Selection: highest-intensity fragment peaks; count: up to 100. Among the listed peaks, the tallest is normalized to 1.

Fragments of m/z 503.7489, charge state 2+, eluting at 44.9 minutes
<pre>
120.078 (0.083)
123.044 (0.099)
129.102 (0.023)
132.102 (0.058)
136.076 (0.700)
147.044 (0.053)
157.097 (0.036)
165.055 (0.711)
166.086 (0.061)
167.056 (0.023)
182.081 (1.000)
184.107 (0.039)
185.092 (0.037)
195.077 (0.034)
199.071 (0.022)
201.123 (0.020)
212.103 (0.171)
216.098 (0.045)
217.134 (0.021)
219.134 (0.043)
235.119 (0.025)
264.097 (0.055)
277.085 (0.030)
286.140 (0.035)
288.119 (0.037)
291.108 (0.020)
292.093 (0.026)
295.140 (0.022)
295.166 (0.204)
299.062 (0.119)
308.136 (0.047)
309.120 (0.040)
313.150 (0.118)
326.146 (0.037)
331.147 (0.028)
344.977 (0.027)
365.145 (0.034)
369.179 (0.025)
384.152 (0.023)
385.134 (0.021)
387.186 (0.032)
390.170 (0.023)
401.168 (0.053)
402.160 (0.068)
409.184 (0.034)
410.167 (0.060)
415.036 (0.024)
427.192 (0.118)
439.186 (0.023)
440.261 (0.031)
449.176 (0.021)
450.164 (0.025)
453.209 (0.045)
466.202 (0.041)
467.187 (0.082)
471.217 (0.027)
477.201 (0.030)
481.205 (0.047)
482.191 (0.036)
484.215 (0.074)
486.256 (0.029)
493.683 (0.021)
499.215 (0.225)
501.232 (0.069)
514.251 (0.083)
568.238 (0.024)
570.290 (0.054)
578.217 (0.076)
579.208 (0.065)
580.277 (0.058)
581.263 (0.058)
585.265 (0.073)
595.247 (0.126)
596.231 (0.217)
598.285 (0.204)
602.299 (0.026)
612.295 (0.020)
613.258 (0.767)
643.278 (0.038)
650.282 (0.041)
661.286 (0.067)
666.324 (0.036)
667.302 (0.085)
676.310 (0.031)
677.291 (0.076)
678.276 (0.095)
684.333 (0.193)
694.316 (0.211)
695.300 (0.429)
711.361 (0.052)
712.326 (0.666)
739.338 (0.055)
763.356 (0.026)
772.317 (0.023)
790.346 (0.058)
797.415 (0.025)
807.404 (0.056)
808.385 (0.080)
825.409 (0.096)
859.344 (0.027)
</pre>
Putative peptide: NPNTGEVLY (0.99)
Calculated monoisotopic mass: 1005.4767 Da
Share of listed intensity explained: 65%
Bond coverage: 7 of 8
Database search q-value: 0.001
Protein's organism: Homo sapiens
Precursor neutral mass: 1005.483 Da
Peak labels:
ion	m/z
y1	182.081
b6	613.258
imm. Y	136.076
b7	712.326
b7-17	695.300
PNTGE internal	499.215
b6-17	596.231
b7-18	694.316
y2	295.166
PNTGEV internal	598.285
a7	684.333
b2	212.103
b6-18	595.247
b4	427.192
PNT internal	313.150
b8	825.409
b5-17	467.187
b8-17	808.385
b5	484.215
a6	585.265
NTGE internal	402.160
b4-17	410.167
b8-18	807.404
b3-18	308.136
NT internal	216.098
b5-18	466.202
b3-17	309.120
a2	184.107
b3	326.146
TGE internal	288.119
GEV internal	286.140
b4-18	409.184
b2-17	195.077
TGEV internal	387.186
a8	797.415
PNT-18 internal	295.140

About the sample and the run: The sample material stems from Homo sapiens. Sample conditions: strain: C1R.B*35:01; material: B-lymphoblastoid cells; genotype: transfected with HLA-B*35:01; treatment: uninfected; extract: HLA class I peptides immunopurified with W6/32 antibody; fraction: pool 3. The peptides went into the measurement without being digested by a protease. Recorded on Q Exactive.